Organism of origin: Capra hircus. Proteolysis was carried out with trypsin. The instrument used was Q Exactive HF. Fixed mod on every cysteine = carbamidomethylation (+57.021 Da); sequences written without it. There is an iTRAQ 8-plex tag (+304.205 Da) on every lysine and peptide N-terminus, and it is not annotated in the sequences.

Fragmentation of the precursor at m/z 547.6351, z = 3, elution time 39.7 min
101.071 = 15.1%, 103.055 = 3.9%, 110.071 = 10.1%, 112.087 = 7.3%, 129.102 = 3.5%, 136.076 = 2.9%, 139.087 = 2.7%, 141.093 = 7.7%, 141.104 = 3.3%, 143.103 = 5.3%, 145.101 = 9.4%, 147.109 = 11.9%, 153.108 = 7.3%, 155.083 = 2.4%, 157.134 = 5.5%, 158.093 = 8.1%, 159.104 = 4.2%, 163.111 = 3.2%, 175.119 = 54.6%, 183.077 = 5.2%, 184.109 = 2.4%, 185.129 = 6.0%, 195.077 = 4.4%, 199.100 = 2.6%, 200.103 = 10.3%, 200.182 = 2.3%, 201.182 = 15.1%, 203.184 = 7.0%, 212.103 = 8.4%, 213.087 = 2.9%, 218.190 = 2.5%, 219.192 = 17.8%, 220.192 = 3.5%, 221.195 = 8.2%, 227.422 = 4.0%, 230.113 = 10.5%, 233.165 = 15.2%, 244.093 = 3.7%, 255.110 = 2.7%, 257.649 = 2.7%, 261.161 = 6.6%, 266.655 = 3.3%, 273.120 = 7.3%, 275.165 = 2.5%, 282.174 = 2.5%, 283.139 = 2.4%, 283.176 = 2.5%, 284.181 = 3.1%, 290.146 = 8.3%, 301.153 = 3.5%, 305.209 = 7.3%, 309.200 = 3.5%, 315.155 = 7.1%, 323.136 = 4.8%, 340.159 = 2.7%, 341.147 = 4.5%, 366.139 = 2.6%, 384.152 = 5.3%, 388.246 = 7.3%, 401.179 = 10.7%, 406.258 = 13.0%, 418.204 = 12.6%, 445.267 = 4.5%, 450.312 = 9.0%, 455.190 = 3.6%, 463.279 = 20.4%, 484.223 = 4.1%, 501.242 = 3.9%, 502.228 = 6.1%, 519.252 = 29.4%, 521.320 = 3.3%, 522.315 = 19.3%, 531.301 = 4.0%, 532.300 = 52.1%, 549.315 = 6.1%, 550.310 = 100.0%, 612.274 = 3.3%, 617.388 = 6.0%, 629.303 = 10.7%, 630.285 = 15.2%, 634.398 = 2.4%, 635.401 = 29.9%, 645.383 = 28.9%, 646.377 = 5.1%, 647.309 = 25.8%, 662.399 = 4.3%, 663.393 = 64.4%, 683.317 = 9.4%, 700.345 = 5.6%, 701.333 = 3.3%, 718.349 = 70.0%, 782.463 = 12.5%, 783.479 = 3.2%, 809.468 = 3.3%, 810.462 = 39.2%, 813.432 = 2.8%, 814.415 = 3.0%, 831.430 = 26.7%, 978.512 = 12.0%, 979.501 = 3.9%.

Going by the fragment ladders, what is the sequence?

Precursor m/z = 547.6351, charge = 3+, neutral mass = 1639.883 Da.

y series (read from the C-terminus; start 19.018, water plus a proton):
y1 175.119: +156.101 = R
y2 290.146: +115.027 = D
y3 418.204: +128.058 = Q
y4 519.252: +101.048 = T
y5 647.309: +128.057 = Q
y6 718.349: +71.040 = A
y7 831.430: +113.081 = L/I
y8 978.512: +147.082 = F
What remains between the final y ion and the whole peptide (MH+)? 662.38 = unidentified residues

From the N-terminus, the b series, with one proton (1.007) as its origin:
b1 406.258: +405.251 = T with the terminal +304.21
b2 463.279: +57.021 = G
b3 550.310: +87.031 = S
b4 663.393: +113.083 = L/I
b5 810.462: +147.069 = F

It matches TGSIFLAQTQDR, which is 1639.884 Da by calculation. The masses do not tell L from I, so that choice is not read from the ladders.

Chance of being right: 0.99
Peaks accounted for: imm Q at 101.071 | imm R-NH3 at 112.087 | LA-CO internal at 157.134 | y1-NH3 at 158.093 | y1 at 175.119 | LA internal at 185.129 | AQ internal at 200.103 | QT-H2O internal at 212.103 | QT internal at 230.113 | IF-CO internal at 233.165 | QD internal at 244.093 | IF internal at 261.161 | y2-NH3 at 273.120 | y2 at 290.146 | y5-H2O²⁺ at 315.155 | y3-NH3 at 401.179 | b1 at 406.258 | y3 at 418.204 | b2-H2O at 445.267 | b2 at 463.279 | y4-H2O at 501.242 | y4-NH3 at 502.228 | y4 at 519.252 | a3 at 522.315 | b3-H2O at 532.300 | b3 at 550.310 | y5-H2O at 629.303 | y5-NH3 at 630.285 | a4 at 635.401 | b4-H2O at 645.383 | y5 at 647.309 | b4 at 663.393 | y6-H2O at 700.345 | y6-NH3 at 701.333 | y6 at 718.349 | b5 at 810.462 | y7-H2O at 813.432 | y7-NH3 at 814.415 | y7 at 831.430 | y8 at 978.512